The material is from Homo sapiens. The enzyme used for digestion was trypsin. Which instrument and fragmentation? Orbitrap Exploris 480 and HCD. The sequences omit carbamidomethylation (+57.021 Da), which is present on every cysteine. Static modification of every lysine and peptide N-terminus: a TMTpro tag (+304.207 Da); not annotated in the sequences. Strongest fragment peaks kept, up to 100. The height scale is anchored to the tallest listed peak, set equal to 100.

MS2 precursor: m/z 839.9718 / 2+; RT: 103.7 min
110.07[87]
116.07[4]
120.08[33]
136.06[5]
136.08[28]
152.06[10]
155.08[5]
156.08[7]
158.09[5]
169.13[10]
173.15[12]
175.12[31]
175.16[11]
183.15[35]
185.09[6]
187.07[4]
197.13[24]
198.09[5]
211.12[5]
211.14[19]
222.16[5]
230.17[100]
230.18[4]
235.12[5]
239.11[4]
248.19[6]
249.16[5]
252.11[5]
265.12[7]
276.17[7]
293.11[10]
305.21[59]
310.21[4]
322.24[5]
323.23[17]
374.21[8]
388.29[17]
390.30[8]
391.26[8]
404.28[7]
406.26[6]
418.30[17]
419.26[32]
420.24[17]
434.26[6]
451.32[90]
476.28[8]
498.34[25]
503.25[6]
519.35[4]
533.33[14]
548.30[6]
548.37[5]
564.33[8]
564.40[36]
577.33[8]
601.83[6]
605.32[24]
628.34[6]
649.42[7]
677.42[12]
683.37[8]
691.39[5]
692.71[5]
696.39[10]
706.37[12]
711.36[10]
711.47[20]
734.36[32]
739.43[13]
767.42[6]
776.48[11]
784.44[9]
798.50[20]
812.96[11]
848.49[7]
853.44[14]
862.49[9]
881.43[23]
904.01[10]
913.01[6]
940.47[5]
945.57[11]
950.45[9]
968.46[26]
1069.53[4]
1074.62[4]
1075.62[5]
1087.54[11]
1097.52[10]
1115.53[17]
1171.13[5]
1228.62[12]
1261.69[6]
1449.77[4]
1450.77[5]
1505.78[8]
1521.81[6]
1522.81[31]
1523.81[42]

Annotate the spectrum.
imm(F) at 120.08, intact tag at 305.21, a1 at 391.26, b1 at 419.26, y1 at 451.32, b2 at 476.28, y2 at 564.40, a3 at 577.33, b3 at 605.32, a4 at 706.37, y3 at 711.47, b4 at 734.36, y4 at 798.50, a5 at 853.44, b5 at 881.43, a6 at 940.47, y5 at 945.57, b6-H2O at 950.45, b6 at 968.46, y6 at 1074.62, y6 iso1 at 1075.62, a7 at 1087.54, b7-H2O at 1097.52, b7 at 1115.53, b8 at 1228.62

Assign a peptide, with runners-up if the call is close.
NGEEFSFLK
Match confidence: almost certain
Next best: nothing close

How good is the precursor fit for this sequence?
Against the calculated m/z of 839.9684, the error is +4.0 ppm.

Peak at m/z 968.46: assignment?
For m/z 968.46, the assignment is b6: the first 6 residues (NGEEFS), charge 1+.

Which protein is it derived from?
Neuroserpin (SERPINI1, Q99574), residues 83 to 91.